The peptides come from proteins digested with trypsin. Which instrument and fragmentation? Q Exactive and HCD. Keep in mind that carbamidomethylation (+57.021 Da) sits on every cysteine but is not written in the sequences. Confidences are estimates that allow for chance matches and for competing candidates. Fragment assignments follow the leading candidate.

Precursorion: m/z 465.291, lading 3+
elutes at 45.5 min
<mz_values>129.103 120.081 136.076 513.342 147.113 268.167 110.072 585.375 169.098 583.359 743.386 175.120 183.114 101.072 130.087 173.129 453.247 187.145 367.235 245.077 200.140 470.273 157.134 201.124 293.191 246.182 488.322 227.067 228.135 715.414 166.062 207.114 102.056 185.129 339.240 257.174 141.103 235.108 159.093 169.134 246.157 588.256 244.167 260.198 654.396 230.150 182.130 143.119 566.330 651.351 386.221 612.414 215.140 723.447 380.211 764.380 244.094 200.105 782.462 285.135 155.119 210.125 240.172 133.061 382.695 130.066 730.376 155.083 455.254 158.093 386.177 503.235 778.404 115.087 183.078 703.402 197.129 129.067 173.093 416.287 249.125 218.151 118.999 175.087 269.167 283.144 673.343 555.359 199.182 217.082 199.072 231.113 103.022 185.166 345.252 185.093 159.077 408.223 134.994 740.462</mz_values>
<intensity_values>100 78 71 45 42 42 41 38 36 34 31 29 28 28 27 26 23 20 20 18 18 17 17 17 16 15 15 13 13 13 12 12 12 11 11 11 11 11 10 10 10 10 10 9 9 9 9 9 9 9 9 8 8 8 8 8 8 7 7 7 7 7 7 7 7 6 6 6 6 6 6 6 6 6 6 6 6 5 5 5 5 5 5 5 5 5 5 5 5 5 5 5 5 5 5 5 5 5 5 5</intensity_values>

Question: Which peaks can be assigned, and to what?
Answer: immonium Q 101.072; y1-18 129.103; y1-17 130.087; y1 147.113; y3^2 173.129; y2 246.182; y5^2 257.174; VPA internal 268.167; y3 345.252; VPAV internal 367.235; y4 416.287; b4-17 453.247; b4 470.273; y5 513.342; a5 555.359; b5-17 566.330; b5 583.359; y6 612.414; b6 654.396; y7-17 723.447; y7 740.462; b7 782.462

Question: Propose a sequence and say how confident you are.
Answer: {"KNINIAQVPAVVK": "almost certain"}

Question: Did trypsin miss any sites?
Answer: The chain stayed uncut after K1, which makes 1.

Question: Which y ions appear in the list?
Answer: y1, y2, y3, y4, y5, y6 and y7.

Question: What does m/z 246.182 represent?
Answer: It is y2 at m/z 246.182: the last 2 residues (VK), charge 1+.

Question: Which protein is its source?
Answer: PepSY domain-containing protein (KsCSTR_12210, Q1PY86, Kuenenia stuttgartiensis), residues 10 to 22.